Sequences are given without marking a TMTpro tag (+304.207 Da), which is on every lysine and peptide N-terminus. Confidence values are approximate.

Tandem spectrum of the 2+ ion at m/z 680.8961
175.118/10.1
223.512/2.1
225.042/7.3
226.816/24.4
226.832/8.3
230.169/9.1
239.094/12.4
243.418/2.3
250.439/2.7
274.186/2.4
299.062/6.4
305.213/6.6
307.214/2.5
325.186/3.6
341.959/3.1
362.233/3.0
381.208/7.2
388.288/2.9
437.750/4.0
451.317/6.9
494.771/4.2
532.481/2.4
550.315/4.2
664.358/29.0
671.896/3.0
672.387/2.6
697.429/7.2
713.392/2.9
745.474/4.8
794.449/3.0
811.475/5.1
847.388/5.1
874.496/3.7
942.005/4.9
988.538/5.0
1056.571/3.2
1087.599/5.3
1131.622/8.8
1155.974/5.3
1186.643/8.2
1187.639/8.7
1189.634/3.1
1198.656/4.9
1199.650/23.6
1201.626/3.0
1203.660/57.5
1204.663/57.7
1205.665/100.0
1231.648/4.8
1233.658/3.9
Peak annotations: {"664.36": "b4", "175.12": "y1", "697.43": "y6", "305.21": "cleaved tag", "1087.60": "b8", "811.48": "y7", "988.54": "b7", "550.32": "b3", "874.50": "b6", "794.45": "y7-NH3", "671.90": "precursor-H2O^2", "362.23": "b1", "672.39": "precursor-NH3^2", "274.19": "y2"}
First choice: GSTNPINVVR
P(correct): 99%
Modified residues: only the fixed ones
Molecular formula: C52[13C]7H102N16[15N]2O18
Calculated monoisotopic mass: 1359.7795 Da
Explained intensity: 18%
Backbone bonds with an ion: 7 of 9
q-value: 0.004
Neutral mass: 1359.778 Da
Stretches of unproven order: S2-T3, P5-I6

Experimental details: Digestion was done with trypsin. Instrument of acquisition: Orbitrap Fusion Lumos.